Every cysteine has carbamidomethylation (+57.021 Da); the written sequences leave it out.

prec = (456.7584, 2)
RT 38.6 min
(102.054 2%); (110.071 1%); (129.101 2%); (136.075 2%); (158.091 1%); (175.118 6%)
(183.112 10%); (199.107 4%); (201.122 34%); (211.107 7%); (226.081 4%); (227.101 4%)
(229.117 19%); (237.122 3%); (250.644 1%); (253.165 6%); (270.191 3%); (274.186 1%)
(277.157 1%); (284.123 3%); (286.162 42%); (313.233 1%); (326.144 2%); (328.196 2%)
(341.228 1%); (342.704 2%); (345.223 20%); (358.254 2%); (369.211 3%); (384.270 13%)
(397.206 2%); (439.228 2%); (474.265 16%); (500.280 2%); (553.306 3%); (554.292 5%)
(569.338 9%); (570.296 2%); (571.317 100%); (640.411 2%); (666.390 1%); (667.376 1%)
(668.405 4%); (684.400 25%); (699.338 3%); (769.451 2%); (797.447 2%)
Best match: EVLPEGIR (98%)
PTMs: none; Calculated monoisotopic mass: 911.5076 Da; Intensity explained: 79%; Bond coverage: 5 of 7; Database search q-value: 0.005; Precursor neutral mass: 911.502 Da; Order taken from the database: E1-V2, G6-I7
Peak identities:
102.054 a1
158.091 y1-NH3
175.118 y1
199.107 internal PE-CO
201.122 a2
211.107 b2-H2O
227.101 internal PE
229.117 b2
270.191 y2-H2O
277.157 y5-H2O++
284.123 internal PEG
286.162 y5++
328.196 y3-NH3
342.704 y6++
345.223 y3
397.206 internal LPEG
474.265 y4
553.306 y5-H2O
554.292 y5-NH3
571.317 y5
666.390 y6-H2O
667.376 y6-NH3
684.400 y6

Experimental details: Proteolytic enzyme: trypsin. Tandem mass spectra were obtained on Orbitrap Fusion Lumos by means of HCD fragmentation.